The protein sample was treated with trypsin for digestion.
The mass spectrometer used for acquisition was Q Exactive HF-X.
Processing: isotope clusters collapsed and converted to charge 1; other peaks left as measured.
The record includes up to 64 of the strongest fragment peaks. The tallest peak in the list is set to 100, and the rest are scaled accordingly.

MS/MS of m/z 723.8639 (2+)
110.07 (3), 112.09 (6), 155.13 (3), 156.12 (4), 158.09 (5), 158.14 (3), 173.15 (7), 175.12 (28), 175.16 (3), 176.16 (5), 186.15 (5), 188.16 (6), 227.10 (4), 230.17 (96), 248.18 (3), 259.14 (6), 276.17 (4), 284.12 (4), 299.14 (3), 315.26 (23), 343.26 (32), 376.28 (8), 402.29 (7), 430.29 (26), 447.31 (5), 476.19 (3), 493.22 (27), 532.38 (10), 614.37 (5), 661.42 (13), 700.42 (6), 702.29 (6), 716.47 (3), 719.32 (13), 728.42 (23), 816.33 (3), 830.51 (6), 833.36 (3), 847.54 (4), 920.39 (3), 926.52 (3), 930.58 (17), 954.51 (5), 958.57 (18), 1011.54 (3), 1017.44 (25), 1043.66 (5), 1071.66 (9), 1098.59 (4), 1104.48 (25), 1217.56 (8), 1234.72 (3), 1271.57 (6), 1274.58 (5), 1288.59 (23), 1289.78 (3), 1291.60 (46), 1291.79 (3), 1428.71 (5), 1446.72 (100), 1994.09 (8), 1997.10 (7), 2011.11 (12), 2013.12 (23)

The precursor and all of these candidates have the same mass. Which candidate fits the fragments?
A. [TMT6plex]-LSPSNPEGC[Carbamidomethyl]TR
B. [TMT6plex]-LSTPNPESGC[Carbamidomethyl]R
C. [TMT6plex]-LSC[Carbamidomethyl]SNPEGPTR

A. Per candidate, the matched b and y ions number 14 for A, 5 for B and 6 for C.

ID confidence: 0.99
Assigned peaks: 112.09 is R-NH3 immonium | 158.09 is y1-NH3 | 175.12 is y1 | 230.17 is cleaved tag | 259.14 is y2-NH3 | 276.17 is y2 | 284.12 is internal PEG | 299.14 is internal PSN | 315.26 is a1 | 343.26 is b1 | 402.29 is a2 | 430.29 is b2 | 476.19 is y4-NH3 | 493.22 is y4 | 614.37 is b4 | 700.42 is a5 | 702.29 is y6-NH3 | 719.32 is y6 | 728.42 is b5 | 816.33 is y7-NH3 | 833.36 is y7 | 920.39 is y8 | 926.52 is a7 | 954.51 is b7 | 1011.54 is b8 | 1017.44 is y9 | 1104.48 is y10 | 1446.72 is precursor